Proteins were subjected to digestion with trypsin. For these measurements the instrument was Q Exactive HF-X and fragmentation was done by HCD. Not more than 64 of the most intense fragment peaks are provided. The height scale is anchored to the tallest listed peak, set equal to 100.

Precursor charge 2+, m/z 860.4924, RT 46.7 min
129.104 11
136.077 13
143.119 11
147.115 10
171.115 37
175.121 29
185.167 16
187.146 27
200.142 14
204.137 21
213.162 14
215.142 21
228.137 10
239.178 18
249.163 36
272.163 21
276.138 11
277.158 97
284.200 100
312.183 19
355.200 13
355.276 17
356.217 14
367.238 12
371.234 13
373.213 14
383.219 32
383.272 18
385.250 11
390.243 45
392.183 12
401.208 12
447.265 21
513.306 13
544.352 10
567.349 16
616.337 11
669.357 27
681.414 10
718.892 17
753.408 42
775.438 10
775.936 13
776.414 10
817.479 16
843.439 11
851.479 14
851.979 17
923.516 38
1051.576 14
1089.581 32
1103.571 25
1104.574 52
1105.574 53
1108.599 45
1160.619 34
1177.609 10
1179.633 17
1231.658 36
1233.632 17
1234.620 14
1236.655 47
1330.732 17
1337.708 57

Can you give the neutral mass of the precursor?
Neutral mass: 1718.970 Da; formula: (m/z − 1.00728) × 2.

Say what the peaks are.
175.121 [y1 +R], 312.183 [y2 +H], 383.219 [y3 +A], 753.408 [y7], 923.516 [y9 +GI], 1051.576 [y10 +Q], 1108.599 [y11 +G], 1179.633 [y12 +A], 1236.655 [y13 +G], 1337.708 [y14 +T], 669.357 [y14 2+], 718.892 [y15 2+ +V], 775.438 [y16 2+ +L], 171.115 [b2 +VA], 284.200 [b3 +L], 383.272 [b4 +V], 143.119 [a2], 355.276 [a4], 851.479 [precursor-H2O 2+], 851.979 [precursor-NH3 2+], 228.137 [internal GIG], 371.234 [internal LVTG], 385.250 [internal ALVT], 775.936 [y16 2+ iso1]

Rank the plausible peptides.
VALVTGAGQGIGEAIAHR (99%)